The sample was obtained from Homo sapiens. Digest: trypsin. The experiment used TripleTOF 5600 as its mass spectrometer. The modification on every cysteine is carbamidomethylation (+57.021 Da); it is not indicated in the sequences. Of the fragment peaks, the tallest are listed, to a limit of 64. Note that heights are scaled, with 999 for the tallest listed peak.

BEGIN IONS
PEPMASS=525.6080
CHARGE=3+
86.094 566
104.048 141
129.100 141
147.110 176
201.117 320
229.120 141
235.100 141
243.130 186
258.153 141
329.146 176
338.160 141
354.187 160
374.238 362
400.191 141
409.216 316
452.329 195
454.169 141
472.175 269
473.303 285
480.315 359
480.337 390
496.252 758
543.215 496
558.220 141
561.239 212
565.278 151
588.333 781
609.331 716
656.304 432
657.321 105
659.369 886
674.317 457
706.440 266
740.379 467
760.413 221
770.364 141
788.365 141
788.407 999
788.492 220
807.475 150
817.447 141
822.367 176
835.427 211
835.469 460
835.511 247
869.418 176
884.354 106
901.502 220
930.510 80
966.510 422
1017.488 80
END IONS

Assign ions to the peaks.
86.094	L/I immonium
129.100	y1-H2O
147.110	y1
229.120	b2
329.146	DVN internal
374.238	y3
473.303	y4
543.215	b5-H2O
561.239	b5
588.333	y5
656.304	b6-H2O
659.369	y6
674.317	b6
788.407	y7
901.502	y8

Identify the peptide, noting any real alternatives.
1. EVCTALLEADVNIK (confident)